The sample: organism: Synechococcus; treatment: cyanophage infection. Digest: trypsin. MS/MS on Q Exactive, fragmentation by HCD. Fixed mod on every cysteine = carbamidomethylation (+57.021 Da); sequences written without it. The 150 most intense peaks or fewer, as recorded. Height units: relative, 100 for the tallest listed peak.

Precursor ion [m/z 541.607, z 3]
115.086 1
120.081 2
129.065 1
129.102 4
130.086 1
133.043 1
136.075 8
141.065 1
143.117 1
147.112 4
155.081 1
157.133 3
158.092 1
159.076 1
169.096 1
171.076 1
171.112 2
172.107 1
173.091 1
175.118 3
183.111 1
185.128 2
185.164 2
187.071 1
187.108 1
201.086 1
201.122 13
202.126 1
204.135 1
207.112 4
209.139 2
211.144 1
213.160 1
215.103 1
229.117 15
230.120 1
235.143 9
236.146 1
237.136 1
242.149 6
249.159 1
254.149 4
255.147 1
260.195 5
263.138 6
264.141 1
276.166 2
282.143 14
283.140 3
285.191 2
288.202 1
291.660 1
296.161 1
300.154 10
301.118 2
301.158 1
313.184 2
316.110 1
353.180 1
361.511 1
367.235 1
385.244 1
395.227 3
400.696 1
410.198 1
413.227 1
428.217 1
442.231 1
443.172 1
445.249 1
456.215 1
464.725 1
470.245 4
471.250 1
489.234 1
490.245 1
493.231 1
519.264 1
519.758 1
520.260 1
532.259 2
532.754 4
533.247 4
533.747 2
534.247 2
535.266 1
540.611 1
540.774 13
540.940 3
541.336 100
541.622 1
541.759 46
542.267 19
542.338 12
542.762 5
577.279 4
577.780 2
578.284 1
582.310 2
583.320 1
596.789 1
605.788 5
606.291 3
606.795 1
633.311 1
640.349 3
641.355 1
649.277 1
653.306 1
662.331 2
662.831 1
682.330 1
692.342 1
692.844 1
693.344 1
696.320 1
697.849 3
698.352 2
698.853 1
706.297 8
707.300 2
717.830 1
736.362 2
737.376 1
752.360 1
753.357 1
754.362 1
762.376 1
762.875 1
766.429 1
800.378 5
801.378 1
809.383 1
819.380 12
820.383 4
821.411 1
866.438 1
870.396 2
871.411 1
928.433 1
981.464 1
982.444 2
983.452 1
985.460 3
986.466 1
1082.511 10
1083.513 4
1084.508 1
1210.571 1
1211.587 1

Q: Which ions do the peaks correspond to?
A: 175.118 -> y1, 276.166 -> y2, 413.227 -> y3, 470.245 -> y4, 640.349 -> y6, 800.378 -> y7, 400.696 -> y7^2+, 928.433 -> y8, 464.725 -> y8^2+, 985.460 -> y9, 493.231 -> y9^2+, 1082.511 -> y10, 577.279 -> y11^2+, 605.788 -> y12^2+, 662.331 -> y13^2+, 697.849 -> y14^2+, 762.376 -> y15^2+, 229.117 -> b2, 300.154 -> b3, 158.092 -> y1-NH3, 532.754 -> y10-H2O^2+, 533.247 -> y10-NH3^2+, 596.789 -> y12-H2O^2+, 282.143 -> b3-H2O, 395.227 -> b4-H2O, 201.122 -> a2, 129.065 -> internal-GA, 143.117 -> internal-LG-CO, 155.081 -> internal-PG, 157.133 -> internal-AL-CO, 169.096 -> internal-AP, 171.112 -> internal-LG, 173.091 -> internal-EA-CO, 185.128 -> internal-AL, 201.086 -> internal-EA, 242.149 -> internal-ALG, 283.140 -> internal-PGQ, 313.184 -> internal-ALGA, 443.172 -> internal-PGQC, 133.043 -> imm. C(cam), 202.126 -> a2 13C, 230.120 -> b2 13C, 301.158 -> b3 13C, 471.250 -> y4 13C, 533.747 -> y10-NH3^2+ 13C, 534.247 -> y10-NH3^2+ 13C2, 577.780 -> y11^2+ 13C, 578.284 -> y11^2+ 13C2, 606.291 -> y12^2+ 13C, 606.795 -> y12^2+ 13C2, 641.355 -> y6 13C, 662.831 -> y13^2+ 13C, 698.352 -> y14^2+ 13C, 698.853 -> y14^2+ 13C2, 762.875 -> y15^2+ 13C, 801.378 -> y7 13C, 986.466 -> y9 13C, 1083.513 -> y10 13C, 1084.508 -> y10 13C2

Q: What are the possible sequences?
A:
1. VEALGAPGQCGIGHTR [secure, 99%]

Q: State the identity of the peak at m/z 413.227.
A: The m/z 413.227 peak is y3, meaning the last 3 residues (HTR), charge 1+.

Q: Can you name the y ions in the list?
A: y1, y2, y3, y4, y6, y7, y8, y9, y10, y11, y12, y13, y14 and y15.

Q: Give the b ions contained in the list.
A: b2 and b3.

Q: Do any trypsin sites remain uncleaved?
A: The peptide contains none.